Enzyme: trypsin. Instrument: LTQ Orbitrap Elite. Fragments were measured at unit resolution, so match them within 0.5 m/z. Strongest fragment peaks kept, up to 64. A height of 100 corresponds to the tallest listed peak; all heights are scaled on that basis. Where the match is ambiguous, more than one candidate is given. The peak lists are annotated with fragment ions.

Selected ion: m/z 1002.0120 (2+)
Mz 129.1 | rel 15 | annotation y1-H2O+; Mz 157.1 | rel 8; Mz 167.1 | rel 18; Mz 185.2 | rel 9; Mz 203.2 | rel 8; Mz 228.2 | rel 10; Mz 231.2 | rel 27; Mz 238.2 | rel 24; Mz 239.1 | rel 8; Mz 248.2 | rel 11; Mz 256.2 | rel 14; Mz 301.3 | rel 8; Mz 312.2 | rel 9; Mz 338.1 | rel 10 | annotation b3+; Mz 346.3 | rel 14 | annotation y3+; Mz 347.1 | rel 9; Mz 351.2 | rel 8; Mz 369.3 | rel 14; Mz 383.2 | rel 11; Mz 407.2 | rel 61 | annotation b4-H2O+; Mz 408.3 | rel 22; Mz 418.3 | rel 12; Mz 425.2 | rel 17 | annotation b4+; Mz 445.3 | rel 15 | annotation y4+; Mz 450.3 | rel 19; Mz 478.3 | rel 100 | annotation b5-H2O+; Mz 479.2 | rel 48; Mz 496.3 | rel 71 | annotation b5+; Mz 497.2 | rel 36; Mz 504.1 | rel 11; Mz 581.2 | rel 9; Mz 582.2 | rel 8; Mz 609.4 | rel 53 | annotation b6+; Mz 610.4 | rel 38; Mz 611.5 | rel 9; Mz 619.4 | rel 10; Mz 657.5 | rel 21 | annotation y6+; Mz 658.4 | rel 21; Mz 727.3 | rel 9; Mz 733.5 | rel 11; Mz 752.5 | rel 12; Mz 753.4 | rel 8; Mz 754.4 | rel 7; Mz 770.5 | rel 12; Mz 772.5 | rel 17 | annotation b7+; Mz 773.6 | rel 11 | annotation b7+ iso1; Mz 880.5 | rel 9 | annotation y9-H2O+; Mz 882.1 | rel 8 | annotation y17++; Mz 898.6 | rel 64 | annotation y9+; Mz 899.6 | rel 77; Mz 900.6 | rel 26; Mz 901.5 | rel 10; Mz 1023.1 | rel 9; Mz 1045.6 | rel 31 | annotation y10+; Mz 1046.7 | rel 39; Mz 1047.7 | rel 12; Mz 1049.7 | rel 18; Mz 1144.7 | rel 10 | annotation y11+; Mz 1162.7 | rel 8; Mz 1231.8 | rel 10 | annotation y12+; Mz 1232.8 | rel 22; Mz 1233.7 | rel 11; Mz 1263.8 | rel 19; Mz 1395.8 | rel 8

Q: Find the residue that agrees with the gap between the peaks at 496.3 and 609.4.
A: Delta = 113.1; match: leucine or isoleucine (L/I) (residue mass 113.1).

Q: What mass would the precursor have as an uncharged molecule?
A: The neutral mass is 2002.009 Da, from (m/z − 1.00728) × 2.

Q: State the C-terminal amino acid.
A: K, lysine.

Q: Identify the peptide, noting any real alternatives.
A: (-17.03)-QEPSALYSVFPGSPDVAKK
Match confidence: 99%

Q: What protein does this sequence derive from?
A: Ubiquitin 3 binding protein But2 C-terminal domain-containing protein (FOXG_09557, A0A0J9VCM1), residues 41 to 59.

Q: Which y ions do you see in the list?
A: y3, y4, y6, y9, y10, y11, y12 and y17.

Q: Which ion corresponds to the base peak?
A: The peak at m/z 478.3 is b5-H2O+: the first 5 residues (QEPSA), charge 1+ after loss of water.